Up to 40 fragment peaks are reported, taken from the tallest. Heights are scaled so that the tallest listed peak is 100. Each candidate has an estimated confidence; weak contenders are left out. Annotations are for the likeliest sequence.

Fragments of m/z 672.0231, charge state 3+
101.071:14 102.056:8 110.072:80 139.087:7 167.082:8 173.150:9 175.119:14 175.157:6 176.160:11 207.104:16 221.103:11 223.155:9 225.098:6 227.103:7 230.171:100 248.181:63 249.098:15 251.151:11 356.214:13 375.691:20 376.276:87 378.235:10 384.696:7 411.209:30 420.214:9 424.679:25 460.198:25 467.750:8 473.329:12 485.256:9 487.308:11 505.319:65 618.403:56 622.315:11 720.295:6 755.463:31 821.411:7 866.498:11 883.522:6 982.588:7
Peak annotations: 376.276 [y1] | 505.319 [y2] | 618.403 [y3] | 755.463 [y4] | 378.235 [y4^2+] | 883.522 [y5] | 982.588 [y6] | 720.295 [b4] | 424.679 [b5^2+] | 460.198 [b6^2+] | 487.308 [y2-18] | 866.498 [y5-17] | 356.214 [b2-98] | 485.256 [b3-98] | 622.315 [b4-98] | 375.691 [b5-98^2+] | 821.411 [b6-98] | 411.209 [b6-98^2+] | 467.750 [b7-98^2+] | 223.155 [int HL-28] | 251.151 [int HL] | 101.071 [imm Q] | 102.056 [imm E] | 110.072 [imm H] | 230.171 [whole tag]
Candidates:
1) [TMT6plex]-GS[Phospho]EHQAIVQHLEK[TMT6plex]	almost certain, 99%
Calculated monoisotopic mass: 2013.0450 Da
Intensity explained: 77%
Source protein: Protein RRP5 homolog (PDCD11, Q14690)
Location: 925-937
Species: Homo sapiens
Residues the ladder does not order: G1-H4

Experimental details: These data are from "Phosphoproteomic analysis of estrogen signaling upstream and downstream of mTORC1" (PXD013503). Species: Homo sapiens. The study examines how estrogen signaling in breast cancer cells acts upstream and downstream of mTORC1 by comparing phosphoproteomes of cells treated with estrogen alone or with estrogen plus the mTOR inhibitor rapamycin. The samples were TMT-labelled and pooled, and each run holds all conditions mixed. Experimental condition: strain: MCF-7; material: cells; mixed conditions: estrogen; estrogen plus rapamycin. MS instrument: Q Exactive.